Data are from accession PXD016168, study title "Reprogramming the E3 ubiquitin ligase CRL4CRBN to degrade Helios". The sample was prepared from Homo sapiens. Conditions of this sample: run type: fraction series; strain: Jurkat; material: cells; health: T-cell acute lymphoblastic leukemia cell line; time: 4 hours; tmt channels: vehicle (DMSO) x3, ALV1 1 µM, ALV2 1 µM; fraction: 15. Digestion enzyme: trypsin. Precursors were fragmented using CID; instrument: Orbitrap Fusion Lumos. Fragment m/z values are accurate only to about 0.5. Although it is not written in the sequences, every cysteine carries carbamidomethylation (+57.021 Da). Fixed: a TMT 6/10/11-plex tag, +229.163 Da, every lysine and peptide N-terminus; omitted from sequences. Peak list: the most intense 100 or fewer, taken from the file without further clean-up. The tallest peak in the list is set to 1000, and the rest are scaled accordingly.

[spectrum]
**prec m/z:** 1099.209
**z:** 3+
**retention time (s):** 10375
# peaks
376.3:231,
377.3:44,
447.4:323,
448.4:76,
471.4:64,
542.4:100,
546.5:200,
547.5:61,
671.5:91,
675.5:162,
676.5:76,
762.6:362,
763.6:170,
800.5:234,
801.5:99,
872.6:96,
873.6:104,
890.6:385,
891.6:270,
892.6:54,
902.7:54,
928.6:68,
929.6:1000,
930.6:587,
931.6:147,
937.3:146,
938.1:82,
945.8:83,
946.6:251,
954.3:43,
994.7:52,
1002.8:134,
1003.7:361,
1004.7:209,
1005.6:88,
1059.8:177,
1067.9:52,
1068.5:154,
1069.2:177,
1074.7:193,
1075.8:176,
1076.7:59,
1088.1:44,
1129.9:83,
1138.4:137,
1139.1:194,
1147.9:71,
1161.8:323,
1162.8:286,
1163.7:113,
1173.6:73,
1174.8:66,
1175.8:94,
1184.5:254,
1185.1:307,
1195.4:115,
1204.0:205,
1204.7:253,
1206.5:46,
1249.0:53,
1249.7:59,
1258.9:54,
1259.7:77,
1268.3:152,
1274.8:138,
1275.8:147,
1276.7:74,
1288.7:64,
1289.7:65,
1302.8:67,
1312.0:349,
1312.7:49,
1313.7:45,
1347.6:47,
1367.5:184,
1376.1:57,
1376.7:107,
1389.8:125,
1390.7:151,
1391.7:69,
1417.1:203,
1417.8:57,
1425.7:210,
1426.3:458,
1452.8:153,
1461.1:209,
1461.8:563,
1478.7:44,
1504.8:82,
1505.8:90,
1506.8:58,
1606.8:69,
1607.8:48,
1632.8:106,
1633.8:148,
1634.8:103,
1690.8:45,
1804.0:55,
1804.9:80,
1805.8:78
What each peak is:
m/z 376.3: y1+
m/z 377.3: y1+ isotope
m/z 447.4: y2+
m/z 448.4: y2+ isotope
m/z 471.4: b2+
m/z 542.4: b3+
m/z 546.5: y3+
m/z 547.5: y3+ isotope
m/z 671.5: b4+
m/z 675.5: y4+
m/z 676.5: y4+ isotope
m/z 762.6: y5+
m/z 763.6: y5+ isotope
m/z 800.5: b5+
m/z 801.5: b5+ isotope
m/z 872.6: y6-H2O+
m/z 873.6: y6-NH3+
m/z 890.6: y6+
m/z 891.6: y6+ isotope
m/z 902.7: b14++
m/z 929.6: b6+
m/z 930.6: b6+ isotope
m/z 954.3: y16++
m/z 1003.7: y7+
m/z 1074.7: y8+
m/z 1161.8: y9+
m/z 1162.8: y9+ isotope
m/z 1173.6: b8+
m/z 1174.8: b8+ isotope
m/z 1184.5: y20++
m/z 1204.0: b20++
m/z 1274.8: y10+
m/z 1288.7: b9+
m/z 1289.7: b9+ isotope
m/z 1389.8: b10+
m/z 1504.8: b11+
m/z 1505.8: b11+ isotope
m/z 1632.8: b12+
m/z 1804.0: b14+
Best match: QLAEEEPM[Oxidation]DTDQGNSMLSAIQSEVAK (0.99)
Explained intensity: 48% | Bond coverage: 21 of 25 | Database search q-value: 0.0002 | Protein's organism: Homo sapiens | Order not fixed by the main ion series: Q1-L2, P7-M8, G13-N14, S15-M16